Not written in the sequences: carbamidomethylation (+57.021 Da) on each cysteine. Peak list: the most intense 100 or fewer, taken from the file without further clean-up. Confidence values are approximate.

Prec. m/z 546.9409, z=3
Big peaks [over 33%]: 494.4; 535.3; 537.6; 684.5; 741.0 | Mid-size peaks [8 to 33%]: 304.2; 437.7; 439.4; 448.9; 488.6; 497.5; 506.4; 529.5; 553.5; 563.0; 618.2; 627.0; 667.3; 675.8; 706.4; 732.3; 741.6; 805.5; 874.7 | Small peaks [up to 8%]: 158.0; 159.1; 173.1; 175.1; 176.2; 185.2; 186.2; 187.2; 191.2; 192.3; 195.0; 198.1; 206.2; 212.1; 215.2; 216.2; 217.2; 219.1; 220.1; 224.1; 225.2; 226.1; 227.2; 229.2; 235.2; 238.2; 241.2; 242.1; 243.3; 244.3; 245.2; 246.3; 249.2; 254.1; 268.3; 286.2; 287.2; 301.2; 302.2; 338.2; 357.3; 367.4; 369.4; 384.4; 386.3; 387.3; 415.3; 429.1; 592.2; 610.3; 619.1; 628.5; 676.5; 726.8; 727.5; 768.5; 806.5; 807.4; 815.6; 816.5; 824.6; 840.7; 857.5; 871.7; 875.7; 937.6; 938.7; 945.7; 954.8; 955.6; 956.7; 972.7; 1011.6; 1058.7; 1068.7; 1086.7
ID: GTIDQIDKTNNTYR, probability 0.99
Mods: none; Theoretical neutral mass: 1637.8009 Da; Mass error: -0.0 ppm; Share of listed intensity explained: 51%; Protein match: Clumping factor A (clfA, Q53653); Protein positions: 382-395; Organism: Staphylococcus aureus; Precursor neutral mass: 1637.801 Da; Order taken from the database: G1-T2
Peaks accounted for: 175.1 [y1] | 338.2 [y2] | 439.4 [y3] | 448.9 [y7^2] | 488.6 [y12-H2O^3] | 494.4 [y12^3] | 497.5 [y8-H2O^2 or b5-H2O] | 506.4 [y8^2] | 553.5 [y4] | 563.0 [y9^2] | 610.3 [b6-H2O] | 618.2 [y10-H2O^2] | 627.0 [y10^2] | 628.5 [b6] | 667.3 [y5] | 675.8 [y11-H2O^2 or y11-NH3^2] | 684.5 [y11^2] | 741.0 [y12^2] | 768.5 [y6] | 871.7 [b8] | 955.6 [b9-NH3] | 956.7 [b9-NH3 isotope]

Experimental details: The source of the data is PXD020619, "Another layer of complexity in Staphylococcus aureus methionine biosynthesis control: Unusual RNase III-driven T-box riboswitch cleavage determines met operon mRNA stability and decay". Sample source (organism): Staphylococcus aureus subsp. aureus str. Newman. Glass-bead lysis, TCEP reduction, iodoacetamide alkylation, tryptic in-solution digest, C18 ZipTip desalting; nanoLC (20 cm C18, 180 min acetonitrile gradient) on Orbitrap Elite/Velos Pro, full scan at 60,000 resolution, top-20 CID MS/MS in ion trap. Recorded for this sample: strain: Newman; material: cells; medium: chemically defined medium without methionine; treatment: methionine addition after methionine deprivation; dose: 10 mM methionine. The proteins underwent trypsin digestion. MS2 resolution: low (0.5 m/z tolerance).